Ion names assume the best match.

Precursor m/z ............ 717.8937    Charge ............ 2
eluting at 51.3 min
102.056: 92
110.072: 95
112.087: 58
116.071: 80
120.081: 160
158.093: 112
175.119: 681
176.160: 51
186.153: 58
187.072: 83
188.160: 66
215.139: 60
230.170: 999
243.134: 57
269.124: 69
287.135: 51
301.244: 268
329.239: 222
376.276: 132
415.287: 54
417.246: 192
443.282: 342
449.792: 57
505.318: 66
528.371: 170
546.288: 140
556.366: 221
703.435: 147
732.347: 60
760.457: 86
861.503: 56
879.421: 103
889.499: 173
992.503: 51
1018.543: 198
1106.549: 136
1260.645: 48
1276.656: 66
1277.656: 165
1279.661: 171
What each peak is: 175.119 = y1, 417.246 = y3, 546.288 = y4, 732.347 = y6, 879.421 = y7, 992.503 = y8, 1106.549 = y9, 329.239 = b1, 443.282 = b2, 556.366 = b3, 703.435 = b4, 760.457 = b5, 889.499 = b6, 1018.543 = b7, 158.093 = y1-NH3, 287.135 = y2-NH3, 301.244 = a1, 415.287 = a2, 528.371 = a3, 861.503 = a6, 187.072 = int. GE, 215.139 = int. EL-CO, 243.134 = int. EL, 102.056 = imm(E), 112.087 = imm(R-NH3), 120.081 = imm(F), 230.170 = whole tag
Peptide call: (tmt)-VNIFGEELER
Confidence: 0.99
Could also be: none found
Chemical formula: C61[13C]4H104N15[15N]O20; Calculated monoisotopic mass: 1433.7717 Da; Precursor error: +0.8 ppm; Intensity explained: 82%; Backbone bonds with an ion: 8 of 9; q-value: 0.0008; Neutral mass: 1433.773 Da; Residues whose order the peaks leave open: L8-E9

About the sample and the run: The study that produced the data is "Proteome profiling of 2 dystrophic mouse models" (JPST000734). Sampled organism(s): Mus musculus. Sample conditions: strain: C57BL/6 background; material: tibialis anterior muscle; health: mixed: healthy and Duchenne muscular dystrophy models; time: 16 weeks of age; multiplexed genotypes: wild type, mdx, mdx52 (3 mice each); fraction: IEF fraction 36. Proteolytic enzyme: trypsin. The instrument was Q Exactive, and the fragmentation method was HCD.